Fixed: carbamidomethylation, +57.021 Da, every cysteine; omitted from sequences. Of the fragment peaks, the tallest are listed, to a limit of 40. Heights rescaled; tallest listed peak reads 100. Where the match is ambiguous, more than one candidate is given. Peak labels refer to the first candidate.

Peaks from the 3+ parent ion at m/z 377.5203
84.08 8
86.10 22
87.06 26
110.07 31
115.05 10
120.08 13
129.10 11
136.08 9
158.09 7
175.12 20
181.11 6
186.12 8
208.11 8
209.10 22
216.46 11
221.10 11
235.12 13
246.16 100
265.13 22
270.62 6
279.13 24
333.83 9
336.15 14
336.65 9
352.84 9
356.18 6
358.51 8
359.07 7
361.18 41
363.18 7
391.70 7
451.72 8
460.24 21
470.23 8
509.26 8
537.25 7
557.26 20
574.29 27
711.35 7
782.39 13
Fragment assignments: 175.12 -> y1, 246.16 -> y2, 361.18 -> y3, 574.29 -> y5, 711.35 -> y6, 356.18 -> y6²⁺, 782.39 -> y7, 391.70 -> y7²⁺, 358.51 -> y10³⁺, 115.05 -> b2, 557.26 -> b6, 279.13 -> b6²⁺, 336.15 -> b7²⁺, 158.09 -> y1-NH3, 451.72 -> y8-NH3²⁺, 87.06 -> a2, 181.11 -> HA-CO internal, 209.10 -> HA internal, 235.12 -> PH internal, 363.18 -> GPHA internal, 110.07 -> imm. H
Candidate: GGPHAHNVDAR, 0.99
Calculated mass: 1129.5377 Da | Precursor mass error: +1.2 ppm | Explained intensity: 67% | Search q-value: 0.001 | Source protein: Dipeptidyl peptidase IV (PBR_2849, D8DT96) | Position in protein: 483-493 | Precursor neutral mass: 1129.539 Da | Cleavage: one end was not made by the enzyme | Stretches of unproven order: P3-H4

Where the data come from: Species: Segatella baroniae B14. Enzyme used for proteolysis: trypsin. Acquisition: HCD on Q Exactive HF.